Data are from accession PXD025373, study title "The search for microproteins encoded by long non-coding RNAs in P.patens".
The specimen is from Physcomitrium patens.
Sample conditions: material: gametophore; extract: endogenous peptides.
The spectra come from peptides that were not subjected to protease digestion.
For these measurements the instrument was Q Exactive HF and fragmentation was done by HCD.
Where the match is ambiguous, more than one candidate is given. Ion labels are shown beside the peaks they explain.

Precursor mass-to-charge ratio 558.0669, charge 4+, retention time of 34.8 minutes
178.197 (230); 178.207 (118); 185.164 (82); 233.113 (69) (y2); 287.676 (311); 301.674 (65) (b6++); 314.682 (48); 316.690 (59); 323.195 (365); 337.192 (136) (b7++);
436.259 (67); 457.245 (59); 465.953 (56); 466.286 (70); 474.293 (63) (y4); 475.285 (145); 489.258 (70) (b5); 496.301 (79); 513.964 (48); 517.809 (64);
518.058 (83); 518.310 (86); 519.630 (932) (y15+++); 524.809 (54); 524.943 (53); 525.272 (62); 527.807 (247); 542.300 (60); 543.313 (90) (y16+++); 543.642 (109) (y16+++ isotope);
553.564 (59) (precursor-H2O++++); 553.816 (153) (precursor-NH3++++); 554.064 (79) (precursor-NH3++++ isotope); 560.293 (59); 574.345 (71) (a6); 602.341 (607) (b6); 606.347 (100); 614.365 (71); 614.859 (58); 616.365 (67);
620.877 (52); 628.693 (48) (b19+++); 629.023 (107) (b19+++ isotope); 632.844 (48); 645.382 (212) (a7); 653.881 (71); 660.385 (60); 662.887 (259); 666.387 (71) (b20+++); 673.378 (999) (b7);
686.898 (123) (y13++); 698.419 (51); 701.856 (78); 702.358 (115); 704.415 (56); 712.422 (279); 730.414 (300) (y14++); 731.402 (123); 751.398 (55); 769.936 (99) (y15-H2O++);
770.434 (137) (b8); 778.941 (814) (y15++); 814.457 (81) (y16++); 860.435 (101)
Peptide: AGRFGLAPSANRKSTAGLKLVD
Match probability: 0.90
Alternative assignments: none
Mods: none
Monoisotopic mass: 2228.2389 Da
Mass error: -0.2 ppm
Cleavages seen: 8 of 21
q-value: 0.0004